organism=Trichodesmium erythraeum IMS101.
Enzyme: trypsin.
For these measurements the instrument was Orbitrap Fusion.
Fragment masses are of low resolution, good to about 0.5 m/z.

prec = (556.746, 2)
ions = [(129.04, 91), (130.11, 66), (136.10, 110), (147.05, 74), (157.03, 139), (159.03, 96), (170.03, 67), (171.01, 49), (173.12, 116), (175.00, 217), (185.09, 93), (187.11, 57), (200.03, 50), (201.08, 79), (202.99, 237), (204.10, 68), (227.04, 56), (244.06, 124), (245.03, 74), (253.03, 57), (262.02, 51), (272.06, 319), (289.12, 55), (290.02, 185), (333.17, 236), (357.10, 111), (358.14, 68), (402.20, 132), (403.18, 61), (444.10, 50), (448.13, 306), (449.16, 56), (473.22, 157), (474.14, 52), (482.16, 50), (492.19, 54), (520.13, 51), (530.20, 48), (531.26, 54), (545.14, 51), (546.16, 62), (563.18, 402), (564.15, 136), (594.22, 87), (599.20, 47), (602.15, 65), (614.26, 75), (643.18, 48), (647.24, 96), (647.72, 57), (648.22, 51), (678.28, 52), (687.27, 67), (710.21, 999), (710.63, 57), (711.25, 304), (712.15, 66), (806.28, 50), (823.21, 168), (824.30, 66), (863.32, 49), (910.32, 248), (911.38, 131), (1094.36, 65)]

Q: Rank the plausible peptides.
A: SDSLFDDASR
Match probability: 0.99

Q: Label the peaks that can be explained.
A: 710.21 y6, 563.18 y5, 272.06 b3-H2O, 448.13 y4, 910.32 y8, 202.99 b2, 333.17 y3, 175.00 y1 or a2, 290.02 b3, 823.21 y7 or a8, 157.03 y1-H2O, 564.15 y5 iso1, 911.38 y8 iso1, 244.06 y2-H2O, 647.24 b6-H2O, 185.09 b2-H2O, 546.16 y5-NH3, 449.16 y4 iso1, 545.14 y5-H2O, 806.28 y7-NH3

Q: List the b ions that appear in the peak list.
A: b2 and b3.

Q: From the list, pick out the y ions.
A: y3, y4, y5, y6 and y8.

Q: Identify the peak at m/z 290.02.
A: mz=290.02; ion=b3; description=the first 3 residues (SDS), charge 1+

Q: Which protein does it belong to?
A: Glutamate dehydrogenase (Tery_4311, Q10WR8), residues 2 to 11.